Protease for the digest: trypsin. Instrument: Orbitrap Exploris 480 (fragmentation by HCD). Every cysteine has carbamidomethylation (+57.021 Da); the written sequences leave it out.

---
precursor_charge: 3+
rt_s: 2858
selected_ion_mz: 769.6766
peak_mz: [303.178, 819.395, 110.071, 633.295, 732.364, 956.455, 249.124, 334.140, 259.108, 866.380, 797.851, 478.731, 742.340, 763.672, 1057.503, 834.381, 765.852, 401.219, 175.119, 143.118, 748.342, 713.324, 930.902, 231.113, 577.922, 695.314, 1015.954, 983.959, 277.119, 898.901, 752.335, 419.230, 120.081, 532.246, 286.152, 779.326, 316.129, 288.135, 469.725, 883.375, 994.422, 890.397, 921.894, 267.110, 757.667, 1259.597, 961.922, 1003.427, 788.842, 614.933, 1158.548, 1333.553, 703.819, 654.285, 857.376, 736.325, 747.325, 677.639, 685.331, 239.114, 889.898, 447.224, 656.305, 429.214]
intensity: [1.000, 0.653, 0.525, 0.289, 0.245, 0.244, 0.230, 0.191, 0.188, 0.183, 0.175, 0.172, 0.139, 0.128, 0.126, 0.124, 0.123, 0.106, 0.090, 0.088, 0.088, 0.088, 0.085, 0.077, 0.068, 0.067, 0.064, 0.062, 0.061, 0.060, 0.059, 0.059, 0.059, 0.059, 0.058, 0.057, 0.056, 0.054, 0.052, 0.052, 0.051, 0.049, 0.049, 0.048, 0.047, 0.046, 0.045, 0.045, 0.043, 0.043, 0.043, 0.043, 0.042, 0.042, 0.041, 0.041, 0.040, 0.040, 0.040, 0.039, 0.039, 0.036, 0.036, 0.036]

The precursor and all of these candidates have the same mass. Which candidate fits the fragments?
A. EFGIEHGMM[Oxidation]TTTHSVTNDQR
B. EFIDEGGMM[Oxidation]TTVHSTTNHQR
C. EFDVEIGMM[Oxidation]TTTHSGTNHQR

Selected: A, EFGIEHGMM[Oxidation]TTTHSVTNDQR.

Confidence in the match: confident, 98%
Labelled peaks: 175.119 y1, 303.178 y2, 532.246 y4, 633.295 y5, 732.364 y6, 819.395 y7, 956.455 y8, 478.731 y8²⁺, 1057.503 y9, 1158.548 y10, 1259.597 y11, 703.819 y12²⁺, 797.851 y14²⁺, 866.380 y15²⁺, 930.902 y16²⁺, 1015.954 y18²⁺, 677.639 y18³⁺, 277.119 b2, 334.140 b3, 447.224 b4, 713.324 b6, 286.152 y2-NH3, 469.725 y8-H2O²⁺, 765.852 y14-CH4SO²⁺, 788.842 y14-H2O²⁺, 834.381 y15-CH4SO²⁺, 857.376 y15-H2O²⁺, 898.901 y16-CH4SO²⁺, 921.894 y16-H2O²⁺, 983.959 y18-CH4SO²⁺, 259.108 b2-H2O, 316.129 b3-H2O, 429.214 b4-H2O, 695.314 b6-H2O, 752.335 b7-H2O, 883.375 b8-H2O, 1333.553 b12-H2O, 779.326 b14-H2O²⁺, 249.124 a2, 419.230 a4, 685.331 a6, 748.342 prec-CH4SO³⁺, 763.672 prec-H2O³⁺, 239.114 int TH, 267.110 int EH, 110.071 imm(H), 120.081 imm(F)